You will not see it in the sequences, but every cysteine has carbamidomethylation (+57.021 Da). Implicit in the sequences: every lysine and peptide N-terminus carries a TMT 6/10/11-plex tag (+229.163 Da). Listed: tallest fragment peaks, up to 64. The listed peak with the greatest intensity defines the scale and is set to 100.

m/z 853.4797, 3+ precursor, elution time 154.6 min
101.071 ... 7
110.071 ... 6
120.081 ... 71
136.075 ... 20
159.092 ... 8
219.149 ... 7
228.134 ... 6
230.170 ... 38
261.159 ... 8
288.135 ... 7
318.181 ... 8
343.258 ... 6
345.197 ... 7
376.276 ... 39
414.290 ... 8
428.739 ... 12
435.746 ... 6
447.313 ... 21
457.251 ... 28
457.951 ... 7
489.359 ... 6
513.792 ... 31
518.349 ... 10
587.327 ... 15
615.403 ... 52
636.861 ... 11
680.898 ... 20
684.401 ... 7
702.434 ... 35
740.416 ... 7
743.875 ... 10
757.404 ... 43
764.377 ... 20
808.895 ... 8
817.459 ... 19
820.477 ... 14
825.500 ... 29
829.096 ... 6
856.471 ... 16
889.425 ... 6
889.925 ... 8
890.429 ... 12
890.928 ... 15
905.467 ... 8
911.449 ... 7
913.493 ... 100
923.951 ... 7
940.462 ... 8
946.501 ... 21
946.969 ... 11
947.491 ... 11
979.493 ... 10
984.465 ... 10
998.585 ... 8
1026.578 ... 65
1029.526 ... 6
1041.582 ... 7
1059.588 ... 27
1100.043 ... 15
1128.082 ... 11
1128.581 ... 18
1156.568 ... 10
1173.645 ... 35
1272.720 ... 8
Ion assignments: imm(F) (120.081), int(VAG) (228.134), whole tag (230.170), int(IF) (261.159), int(GIF) (318.181), b(1) (343.258), y(1) (376.276), b(2) (414.290), y(2) (447.313), y(3) (518.349), y(4) (615.403), y(5) (702.434), b(6) (757.404), y(6) (817.459), b(7) (856.471), b(8) (913.493), y(7) (946.501), a(9) (998.585), b(9) (1026.578), y(8)-H2O (1041.582), y(8) (1059.588), b(10) (1173.645), b(11) (1272.720)
Top hit: LAGGNDVGIFVAGVLEDSPAAK, secure, 99%
Theoretical neutral mass: 2557.4157 Da; Intensity explained: 58%; Protein's organism: Felis catus; Measured neutral mass: 2557.417 Da

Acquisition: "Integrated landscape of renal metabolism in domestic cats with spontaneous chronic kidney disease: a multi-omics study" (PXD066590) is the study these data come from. Sample: Felis catus. Sample conditions: material: kidney medulla. Cleaved with trypsin. Spectrometer: Orbitrap Fusion Lumos.